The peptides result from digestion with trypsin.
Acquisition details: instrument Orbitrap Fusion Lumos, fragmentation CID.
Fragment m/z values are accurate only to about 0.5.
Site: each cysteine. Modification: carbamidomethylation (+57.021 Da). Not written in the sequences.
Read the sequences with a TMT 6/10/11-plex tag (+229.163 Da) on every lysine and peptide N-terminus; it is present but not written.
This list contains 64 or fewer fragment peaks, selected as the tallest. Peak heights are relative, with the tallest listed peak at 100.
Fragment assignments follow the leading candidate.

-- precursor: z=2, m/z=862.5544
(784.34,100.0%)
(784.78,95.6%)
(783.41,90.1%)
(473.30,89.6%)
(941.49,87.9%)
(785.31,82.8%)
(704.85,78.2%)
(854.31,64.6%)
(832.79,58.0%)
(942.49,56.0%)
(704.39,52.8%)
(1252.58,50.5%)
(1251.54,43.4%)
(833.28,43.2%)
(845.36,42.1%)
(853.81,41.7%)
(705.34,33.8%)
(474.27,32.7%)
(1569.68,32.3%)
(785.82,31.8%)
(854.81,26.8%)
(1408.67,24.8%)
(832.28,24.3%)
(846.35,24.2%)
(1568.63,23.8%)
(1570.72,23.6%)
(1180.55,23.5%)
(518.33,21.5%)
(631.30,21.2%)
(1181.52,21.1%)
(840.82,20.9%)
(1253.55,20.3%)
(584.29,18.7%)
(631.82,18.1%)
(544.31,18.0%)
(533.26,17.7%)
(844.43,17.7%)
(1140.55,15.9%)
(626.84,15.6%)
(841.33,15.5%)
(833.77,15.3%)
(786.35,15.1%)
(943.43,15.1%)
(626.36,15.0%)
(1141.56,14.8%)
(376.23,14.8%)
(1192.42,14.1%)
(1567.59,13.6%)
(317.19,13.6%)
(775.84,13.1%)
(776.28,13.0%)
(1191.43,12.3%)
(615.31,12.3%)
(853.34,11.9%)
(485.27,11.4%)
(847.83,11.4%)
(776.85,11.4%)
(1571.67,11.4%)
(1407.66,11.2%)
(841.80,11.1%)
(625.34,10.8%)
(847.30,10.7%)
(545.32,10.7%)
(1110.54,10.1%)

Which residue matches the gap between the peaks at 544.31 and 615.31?
Observed 71.00, residue mass 71.04, matched to alanine (A).

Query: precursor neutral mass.
1723.094 Da, the result of (m/z minus 1.00728) times 2.

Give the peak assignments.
[(376.23, "y1 +K"), (473.30, "y2 +P"), (544.31, "y3 +A"), (615.31, "y4 +A"), (783.41, "y6 +PA"), (1140.55, "y7 +K"), (1407.66, "y10 +PAV"), (704.85, "y10^2"), (317.19, "b1 +S"), (485.27, "b3 +PA"), (584.29, "b4 +V"), (941.49, "b5 +K"), (1180.55, "b8 +PAA"), (1251.54, "b9 +A"), (626.36, "b9^2"), (853.81, "parent-H2O^2"), (854.31, "parent-NH3^2"), (474.27, "y2+i"), (942.49, "b5+i"), (1181.52, "b8+i")]

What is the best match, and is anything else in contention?
SPAVKPAAAPK 99%

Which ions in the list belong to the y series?
y1, y2, y3, y4, y6, y7 and y10.

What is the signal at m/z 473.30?
The peak at m/z 473.30 comes from y2, that is, the last 2 residues (PK), charge 1+.

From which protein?
Nucleolar and coiled-body phosphoprotein 1 (NOLC1, Q14978, Homo sapiens), residues 397 to 407.

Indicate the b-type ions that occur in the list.
b1, b3, b4, b5, b8 and b9.